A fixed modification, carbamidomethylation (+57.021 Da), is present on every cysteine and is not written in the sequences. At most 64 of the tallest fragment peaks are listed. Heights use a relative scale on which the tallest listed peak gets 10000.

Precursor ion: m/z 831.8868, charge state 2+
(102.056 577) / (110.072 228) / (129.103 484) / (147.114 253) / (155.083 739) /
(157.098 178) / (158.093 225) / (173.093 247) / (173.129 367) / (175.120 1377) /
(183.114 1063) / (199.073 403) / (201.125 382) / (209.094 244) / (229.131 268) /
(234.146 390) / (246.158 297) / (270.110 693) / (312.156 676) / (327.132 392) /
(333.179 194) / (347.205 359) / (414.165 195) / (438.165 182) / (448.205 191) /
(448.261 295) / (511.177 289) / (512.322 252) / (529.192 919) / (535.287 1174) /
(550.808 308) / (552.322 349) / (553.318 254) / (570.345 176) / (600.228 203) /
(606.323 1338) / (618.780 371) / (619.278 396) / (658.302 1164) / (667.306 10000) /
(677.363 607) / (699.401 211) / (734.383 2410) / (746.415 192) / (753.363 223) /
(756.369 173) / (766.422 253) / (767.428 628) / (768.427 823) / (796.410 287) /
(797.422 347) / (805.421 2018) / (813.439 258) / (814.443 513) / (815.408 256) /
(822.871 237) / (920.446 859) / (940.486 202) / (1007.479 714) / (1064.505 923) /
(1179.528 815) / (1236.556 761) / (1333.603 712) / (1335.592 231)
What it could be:
#1 LSEPGN(+0.98)GSDAGAASTTAR | 0.99
Modified residues: deamidation on N6 | Formula: C65H107N21O30 | Theoretical neutral mass: 1661.7493 Da | Error: +5.9 ppm | From protein: Short-chain specific acyl-CoA dehydrogenase, mitochondrial (ACADS, P16219) | Taxon: Homo sapiens | Precursor neutral mass: 1661.759 Da | Stretches of unproven order: L1-S2, S14-T15
Annotated peaks:
ion	m/z
imm(E)	102.056
int. PG	155.083
y_1-NH3	158.093
int. TA	173.093
a_2	173.129
y_1	175.120
b_2-H2O	183.114
b_2	201.125
y_2-NH3	229.131
y_2	246.158
int. PGN(+0.98)	270.110
b_3-H2O	312.156
int. PGN(+0.98)G	327.132
y_3	347.205
int. PGN(+0.98)GS	414.165
int. PGN(+0.98)GSD	529.192
y_5	535.287
y_6	606.323
y_14^2	618.780
y_14^2 13C	619.278
y_15-H2O^2	658.302
y_15^2	667.306
y_7	677.363
y_8	734.383
y_9	805.421
y_10	920.446
y_11	1007.479
y_12	1064.505
y_13	1179.528
y_14	1236.556
y_15	1333.603

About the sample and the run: Derived from Homo sapiens. Sample details: method: Q Exactive, LC-MS/MS. Tandem mass spectra were obtained by HCD.